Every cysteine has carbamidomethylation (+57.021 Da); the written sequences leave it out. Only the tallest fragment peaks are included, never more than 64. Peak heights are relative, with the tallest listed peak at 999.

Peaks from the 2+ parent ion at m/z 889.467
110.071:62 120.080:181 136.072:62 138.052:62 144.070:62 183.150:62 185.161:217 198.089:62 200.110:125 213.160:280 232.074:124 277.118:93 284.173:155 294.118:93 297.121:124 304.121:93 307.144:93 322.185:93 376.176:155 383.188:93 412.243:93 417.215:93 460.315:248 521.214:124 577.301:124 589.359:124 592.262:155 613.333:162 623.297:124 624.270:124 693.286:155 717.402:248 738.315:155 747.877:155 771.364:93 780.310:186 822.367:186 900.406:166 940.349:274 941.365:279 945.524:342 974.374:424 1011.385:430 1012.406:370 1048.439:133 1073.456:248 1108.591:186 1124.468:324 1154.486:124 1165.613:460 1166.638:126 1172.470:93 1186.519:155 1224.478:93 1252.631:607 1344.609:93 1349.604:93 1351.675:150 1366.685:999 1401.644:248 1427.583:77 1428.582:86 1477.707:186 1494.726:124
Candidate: VLAQNSGYDLQETLVK (secure)
Modifications: none
Molecular formula: C78H128N20O27
Matched intensity: 35%
Measured neutral mass: 1776.919 Da
Order taken from the database: V1-L2, D9-Q11, T13-K16
What each peak is:
110.071 62 ?
120.080 181 ?
136.072 62 ?
138.052 62 ?
144.070 62 ?
183.150 62 ?
185.161 217 ?
198.089 62 ?
200.110 125 ?
213.160 280 b2
232.074 124 ?
277.118 93 ?
284.173 155 ?
294.118 93 ?
297.121 124 ?
304.121 93 ?
307.144 93 ?
322.185 93 ?
376.176 155 ?
383.188 93 ?
412.243 93 ?
417.215 93 ?
460.315 248 y4
521.214 124 ?
577.301 124 ?
589.359 124 y5
592.262 155 ?
613.333 162 b6
623.297 124 ?
624.270 124 ?
693.286 155 ?
717.402 248 ?
738.315 155 ?
747.877 155 y13++
771.364 93 ?
780.310 186 ?
822.367 186 ?
900.406 166 ?
940.349 274 ?
941.365 279 ?
945.524 342 y8
974.374 424 ?
1011.385 430 ?
1012.406 370 ?
1048.439 133 ?
1073.456 248 ?
1108.591 186 y9
1124.468 324 ?
1154.486 124 ?
1165.613 460 y10
1166.638 126 ?
1172.470 93 ?
1186.519 155 ?
1224.478 93 ?
1252.631 607 y11
1344.609 93 ?
1349.604 93 ?
1351.675 150 ?
1366.685 999 y12
1401.644 248 b13-H2O
1427.583 77 ?
1428.582 86 ?
1477.707 186 y13-NH3
1494.726 124 y13

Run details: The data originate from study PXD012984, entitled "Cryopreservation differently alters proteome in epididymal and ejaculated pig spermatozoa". The sample is from Sus scrofa domesticus. The study compares the proteome of fresh and frozen-thawed boar spermatozoa taken from the cauda epididymis and from the ejaculate of the same boars, which differ in how well they survive freezing. Four sperm sources (fresh and frozen-thawed, epididymal and ejaculated) were quantified by SWATH with three technical replicates each. Conditions of this sample: material: spermatozoa. The proteins had been digested by trypsin. Instrument for these spectra: TripleTOF 5600.